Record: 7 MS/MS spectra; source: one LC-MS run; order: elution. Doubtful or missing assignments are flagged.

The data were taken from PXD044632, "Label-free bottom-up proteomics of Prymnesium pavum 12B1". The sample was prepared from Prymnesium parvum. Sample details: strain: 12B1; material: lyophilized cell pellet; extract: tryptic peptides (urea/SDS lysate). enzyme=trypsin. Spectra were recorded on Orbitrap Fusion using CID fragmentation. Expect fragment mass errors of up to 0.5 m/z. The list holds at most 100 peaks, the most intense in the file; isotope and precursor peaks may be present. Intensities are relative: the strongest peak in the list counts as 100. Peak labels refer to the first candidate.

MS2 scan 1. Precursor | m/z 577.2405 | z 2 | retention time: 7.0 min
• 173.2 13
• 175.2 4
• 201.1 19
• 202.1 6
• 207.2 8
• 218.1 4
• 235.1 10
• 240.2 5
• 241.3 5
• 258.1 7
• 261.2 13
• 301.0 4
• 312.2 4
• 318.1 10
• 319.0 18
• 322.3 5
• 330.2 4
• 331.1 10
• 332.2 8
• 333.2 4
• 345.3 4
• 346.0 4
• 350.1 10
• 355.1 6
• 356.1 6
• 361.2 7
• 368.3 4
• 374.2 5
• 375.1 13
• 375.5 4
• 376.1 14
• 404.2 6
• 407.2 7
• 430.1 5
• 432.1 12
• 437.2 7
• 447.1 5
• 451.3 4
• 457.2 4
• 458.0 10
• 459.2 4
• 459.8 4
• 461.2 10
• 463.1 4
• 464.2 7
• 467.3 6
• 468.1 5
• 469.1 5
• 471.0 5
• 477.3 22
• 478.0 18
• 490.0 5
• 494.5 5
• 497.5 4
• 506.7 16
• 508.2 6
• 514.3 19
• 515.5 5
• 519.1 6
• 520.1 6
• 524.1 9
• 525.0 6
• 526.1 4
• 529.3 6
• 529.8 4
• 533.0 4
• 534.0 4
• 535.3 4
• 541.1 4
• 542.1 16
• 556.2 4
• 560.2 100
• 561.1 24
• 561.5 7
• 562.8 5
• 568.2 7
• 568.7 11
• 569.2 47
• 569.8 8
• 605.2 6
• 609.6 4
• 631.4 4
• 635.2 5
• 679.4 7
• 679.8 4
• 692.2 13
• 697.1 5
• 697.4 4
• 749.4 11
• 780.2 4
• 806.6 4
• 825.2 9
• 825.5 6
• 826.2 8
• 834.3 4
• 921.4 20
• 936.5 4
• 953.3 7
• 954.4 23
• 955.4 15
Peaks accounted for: none
Match: no confident match

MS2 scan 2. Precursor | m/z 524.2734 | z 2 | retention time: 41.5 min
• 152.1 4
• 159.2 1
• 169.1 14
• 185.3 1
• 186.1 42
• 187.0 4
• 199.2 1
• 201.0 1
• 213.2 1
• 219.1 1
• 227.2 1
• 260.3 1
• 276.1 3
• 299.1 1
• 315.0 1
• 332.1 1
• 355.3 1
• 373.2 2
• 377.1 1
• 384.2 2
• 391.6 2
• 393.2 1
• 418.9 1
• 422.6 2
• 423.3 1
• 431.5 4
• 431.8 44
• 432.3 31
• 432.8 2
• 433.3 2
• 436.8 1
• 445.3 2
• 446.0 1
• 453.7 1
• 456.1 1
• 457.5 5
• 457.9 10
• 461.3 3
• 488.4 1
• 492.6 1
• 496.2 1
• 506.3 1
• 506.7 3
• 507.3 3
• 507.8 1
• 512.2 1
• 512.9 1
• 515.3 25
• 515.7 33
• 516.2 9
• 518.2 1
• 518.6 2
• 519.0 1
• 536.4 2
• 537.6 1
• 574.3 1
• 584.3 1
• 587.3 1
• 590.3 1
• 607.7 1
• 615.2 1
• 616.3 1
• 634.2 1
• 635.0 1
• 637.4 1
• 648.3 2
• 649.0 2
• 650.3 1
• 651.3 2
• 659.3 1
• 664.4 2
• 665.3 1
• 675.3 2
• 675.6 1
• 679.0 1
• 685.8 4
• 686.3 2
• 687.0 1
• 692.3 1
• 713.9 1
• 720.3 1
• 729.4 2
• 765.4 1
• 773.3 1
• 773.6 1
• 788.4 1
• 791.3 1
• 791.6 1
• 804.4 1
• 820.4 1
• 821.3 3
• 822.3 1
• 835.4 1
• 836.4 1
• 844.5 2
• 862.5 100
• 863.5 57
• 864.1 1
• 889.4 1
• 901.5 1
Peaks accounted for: 169.1 b2-NH3, 186.1 b2, 276.1 y2, 431.8 y7++, 515.7 precursor-H2O++, 862.5 y7, 863.5 y7 isotope
Match: GQPTQFIEK
Match confidence: probable
Formula: C47H74N12O15
Share of listed intensity explained: 59%
Organism: Prymnesium parvum
Residues whose order the peaks leave open: G1-Q2, P3-I7, E8-K9

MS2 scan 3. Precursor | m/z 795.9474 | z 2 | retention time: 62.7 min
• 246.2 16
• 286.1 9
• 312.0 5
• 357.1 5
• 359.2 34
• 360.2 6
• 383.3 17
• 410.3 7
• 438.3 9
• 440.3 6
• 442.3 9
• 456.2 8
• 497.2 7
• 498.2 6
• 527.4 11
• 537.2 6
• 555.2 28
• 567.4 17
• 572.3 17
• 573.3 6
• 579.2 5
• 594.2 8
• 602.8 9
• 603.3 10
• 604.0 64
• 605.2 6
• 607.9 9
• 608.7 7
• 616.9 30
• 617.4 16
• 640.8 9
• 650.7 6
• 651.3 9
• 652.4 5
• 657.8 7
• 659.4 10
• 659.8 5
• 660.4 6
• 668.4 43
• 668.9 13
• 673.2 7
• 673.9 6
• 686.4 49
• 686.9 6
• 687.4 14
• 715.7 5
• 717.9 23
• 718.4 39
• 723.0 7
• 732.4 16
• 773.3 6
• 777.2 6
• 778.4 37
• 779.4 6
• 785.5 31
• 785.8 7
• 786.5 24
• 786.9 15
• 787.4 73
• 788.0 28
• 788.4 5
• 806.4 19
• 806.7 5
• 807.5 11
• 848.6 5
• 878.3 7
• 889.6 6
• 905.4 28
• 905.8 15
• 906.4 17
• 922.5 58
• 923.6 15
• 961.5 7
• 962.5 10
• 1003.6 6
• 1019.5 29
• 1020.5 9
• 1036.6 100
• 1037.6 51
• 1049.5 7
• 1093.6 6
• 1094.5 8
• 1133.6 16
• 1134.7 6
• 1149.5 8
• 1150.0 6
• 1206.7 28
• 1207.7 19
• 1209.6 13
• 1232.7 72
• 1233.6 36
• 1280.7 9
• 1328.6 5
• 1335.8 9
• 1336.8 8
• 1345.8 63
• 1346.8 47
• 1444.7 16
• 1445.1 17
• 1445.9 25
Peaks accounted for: none
Match: no confident match

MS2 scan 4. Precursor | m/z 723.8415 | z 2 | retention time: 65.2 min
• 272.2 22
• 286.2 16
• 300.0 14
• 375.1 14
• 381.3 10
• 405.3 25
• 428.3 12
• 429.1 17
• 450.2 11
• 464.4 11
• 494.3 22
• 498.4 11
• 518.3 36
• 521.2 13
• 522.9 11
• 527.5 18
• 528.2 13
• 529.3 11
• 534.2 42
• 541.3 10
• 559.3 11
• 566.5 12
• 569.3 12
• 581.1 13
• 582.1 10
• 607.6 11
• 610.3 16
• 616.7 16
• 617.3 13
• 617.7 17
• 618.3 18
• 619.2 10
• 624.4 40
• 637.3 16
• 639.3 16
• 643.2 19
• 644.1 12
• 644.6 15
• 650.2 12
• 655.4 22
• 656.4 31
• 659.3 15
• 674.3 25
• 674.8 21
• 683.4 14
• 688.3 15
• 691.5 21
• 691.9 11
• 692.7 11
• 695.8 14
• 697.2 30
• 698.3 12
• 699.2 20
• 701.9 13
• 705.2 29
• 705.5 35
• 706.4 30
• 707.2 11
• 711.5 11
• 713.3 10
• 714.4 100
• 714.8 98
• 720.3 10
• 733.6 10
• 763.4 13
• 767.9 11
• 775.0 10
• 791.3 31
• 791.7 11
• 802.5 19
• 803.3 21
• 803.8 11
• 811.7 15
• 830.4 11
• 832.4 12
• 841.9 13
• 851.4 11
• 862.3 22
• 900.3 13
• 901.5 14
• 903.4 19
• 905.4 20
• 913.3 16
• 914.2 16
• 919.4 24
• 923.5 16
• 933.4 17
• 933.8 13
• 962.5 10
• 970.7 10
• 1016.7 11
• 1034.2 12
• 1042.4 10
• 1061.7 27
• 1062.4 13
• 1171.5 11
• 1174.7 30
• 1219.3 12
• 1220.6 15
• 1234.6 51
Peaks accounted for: 381.3 b4-H2O, 405.3 y3, 534.2 y4, 639.3 b6-NH3, 656.4 b6, 714.4 precursor-H2O++, 720.3 y5, 791.3 y6, 919.4 y7, 1042.4 b9, 1171.5 b10, 1234.6 y10
Match: VIGEEQAWEETR
Match confidence: probable
Formula: C62H95N17O23
Share of listed intensity explained: 20%
Organism: Prymnesium parvum
Residues whose order the peaks leave open: V1-I2, G3-E5, T11-R12

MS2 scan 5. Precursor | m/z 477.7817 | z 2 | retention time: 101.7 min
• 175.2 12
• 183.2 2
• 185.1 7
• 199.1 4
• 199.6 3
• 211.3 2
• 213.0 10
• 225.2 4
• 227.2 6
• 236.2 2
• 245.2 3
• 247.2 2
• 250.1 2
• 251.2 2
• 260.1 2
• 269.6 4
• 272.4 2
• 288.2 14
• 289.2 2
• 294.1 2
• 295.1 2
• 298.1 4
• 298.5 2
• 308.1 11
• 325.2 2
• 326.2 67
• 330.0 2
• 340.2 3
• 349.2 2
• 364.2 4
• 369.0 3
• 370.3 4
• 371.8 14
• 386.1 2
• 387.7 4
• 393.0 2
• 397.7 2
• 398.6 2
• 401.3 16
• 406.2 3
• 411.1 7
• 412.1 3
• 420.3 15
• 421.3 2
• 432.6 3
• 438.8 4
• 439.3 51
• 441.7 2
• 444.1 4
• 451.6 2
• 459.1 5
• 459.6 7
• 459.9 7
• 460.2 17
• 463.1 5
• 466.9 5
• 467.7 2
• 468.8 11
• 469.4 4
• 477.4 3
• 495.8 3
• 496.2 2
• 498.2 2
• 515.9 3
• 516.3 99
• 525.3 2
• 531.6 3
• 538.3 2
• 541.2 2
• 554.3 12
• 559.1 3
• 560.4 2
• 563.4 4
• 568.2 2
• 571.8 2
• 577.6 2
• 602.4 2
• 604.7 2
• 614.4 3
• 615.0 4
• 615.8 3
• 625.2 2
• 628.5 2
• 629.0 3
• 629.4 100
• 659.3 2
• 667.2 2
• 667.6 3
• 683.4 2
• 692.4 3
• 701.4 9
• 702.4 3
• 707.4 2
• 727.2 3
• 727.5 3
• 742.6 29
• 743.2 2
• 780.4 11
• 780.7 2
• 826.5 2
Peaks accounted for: 175.2 y1, 185.1 a2, 213.0 b2, 308.1 b3-H2O, 326.2 b3, 371.8 y6++, 439.3 b4, 468.8 precursor-H2O++, 498.2 y4-H2O, 516.3 y4, 629.4 y5, 683.4 b6, 742.6 y6, 780.4 b7
Match: VLILEDPR
Match confidence: probable
Formula: C43H75N11O13
Share of listed intensity explained: 58%
Organism: Prymnesium parvum
Residues whose order the peaks leave open: V1-L2, E5-D6

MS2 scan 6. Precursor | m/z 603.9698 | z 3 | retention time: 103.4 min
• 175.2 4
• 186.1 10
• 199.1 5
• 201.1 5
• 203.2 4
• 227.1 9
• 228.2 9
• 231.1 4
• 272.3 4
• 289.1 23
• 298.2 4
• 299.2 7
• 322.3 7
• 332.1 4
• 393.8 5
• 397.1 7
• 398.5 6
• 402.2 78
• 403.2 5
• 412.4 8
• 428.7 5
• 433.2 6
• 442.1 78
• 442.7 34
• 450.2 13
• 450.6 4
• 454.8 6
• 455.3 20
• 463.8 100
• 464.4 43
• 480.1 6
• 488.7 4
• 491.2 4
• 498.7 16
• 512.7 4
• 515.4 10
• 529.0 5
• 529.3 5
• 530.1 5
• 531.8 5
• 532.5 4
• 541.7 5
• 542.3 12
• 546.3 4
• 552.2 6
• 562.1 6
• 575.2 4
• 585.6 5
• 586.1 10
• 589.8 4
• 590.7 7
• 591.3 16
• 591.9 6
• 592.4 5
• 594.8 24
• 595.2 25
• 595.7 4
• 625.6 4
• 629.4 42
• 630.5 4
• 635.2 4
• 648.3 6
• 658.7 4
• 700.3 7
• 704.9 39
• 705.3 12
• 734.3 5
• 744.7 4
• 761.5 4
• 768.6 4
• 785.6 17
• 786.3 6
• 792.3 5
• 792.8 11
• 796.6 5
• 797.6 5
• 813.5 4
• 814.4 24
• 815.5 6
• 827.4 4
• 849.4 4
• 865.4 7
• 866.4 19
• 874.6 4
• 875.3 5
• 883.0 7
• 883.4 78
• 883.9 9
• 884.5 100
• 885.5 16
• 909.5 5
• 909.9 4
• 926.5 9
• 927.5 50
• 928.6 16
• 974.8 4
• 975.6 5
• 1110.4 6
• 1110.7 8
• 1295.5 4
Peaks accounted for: 175.2 y1, 186.1 b2, 298.2 b3-NH3, 322.3 y2, 442.1 y7++, 455.3 b9-H2O++, 464.4 b9++, 498.7 y8++, 529.3 b5, 552.2 y4, 786.3 y6, 814.4 b8, 815.5 b8 isotope, 865.4 y7-H2O, 866.4 y7-NH3, 883.4 y7, 927.5 b9, 928.6 b9 isotope
Match: GKETIADVLPSFDDFR
Match confidence: probable
Formula: C81H124N20O27
Share of listed intensity explained: 30%
Organism: Prymnesium parvum
Residues whose order the peaks leave open: G1-K2, E3-I5, A6-V8, S11-F12

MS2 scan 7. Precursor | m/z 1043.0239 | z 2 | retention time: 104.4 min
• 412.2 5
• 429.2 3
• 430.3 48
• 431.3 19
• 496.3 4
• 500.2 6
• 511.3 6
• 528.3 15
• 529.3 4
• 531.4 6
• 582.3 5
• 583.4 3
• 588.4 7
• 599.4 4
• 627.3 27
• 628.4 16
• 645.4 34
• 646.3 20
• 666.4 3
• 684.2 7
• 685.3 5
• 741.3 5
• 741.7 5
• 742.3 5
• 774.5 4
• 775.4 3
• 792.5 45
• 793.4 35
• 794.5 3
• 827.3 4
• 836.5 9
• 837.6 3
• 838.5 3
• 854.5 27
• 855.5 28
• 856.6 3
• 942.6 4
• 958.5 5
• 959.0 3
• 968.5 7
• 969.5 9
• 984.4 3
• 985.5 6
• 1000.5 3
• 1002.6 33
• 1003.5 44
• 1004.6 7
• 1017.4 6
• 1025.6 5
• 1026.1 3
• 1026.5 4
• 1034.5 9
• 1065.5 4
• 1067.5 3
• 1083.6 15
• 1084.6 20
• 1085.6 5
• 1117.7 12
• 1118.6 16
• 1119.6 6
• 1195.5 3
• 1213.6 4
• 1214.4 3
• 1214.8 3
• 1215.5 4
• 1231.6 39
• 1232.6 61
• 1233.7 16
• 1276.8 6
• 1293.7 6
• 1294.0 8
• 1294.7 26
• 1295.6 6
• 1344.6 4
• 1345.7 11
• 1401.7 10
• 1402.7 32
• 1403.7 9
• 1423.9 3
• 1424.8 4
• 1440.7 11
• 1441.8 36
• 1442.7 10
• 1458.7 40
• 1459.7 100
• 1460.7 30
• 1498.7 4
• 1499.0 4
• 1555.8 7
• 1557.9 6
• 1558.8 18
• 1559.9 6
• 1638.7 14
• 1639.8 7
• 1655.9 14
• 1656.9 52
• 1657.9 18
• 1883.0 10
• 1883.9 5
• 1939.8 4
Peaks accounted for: 741.3 b8, 836.5 y14++, 838.5 b9, 854.5 y7-H2O, 855.5 y7-NH3, 856.6 y7-NH3 isotope, 969.5 b10, 985.5 y18++, 1195.5 b12-H2O, 1213.6 b12, 1214.4 b12 isotope, 1344.6 y11, 1440.7 y12-NH3, 1883.0 a18
Match: DALGGDVLPMEDELTLLQR
Match confidence: unlikely
Could also be: GFSPTPPETEGAGGRLRAER (unlikely)
More than one peptide fits the precursor and some of the fragments.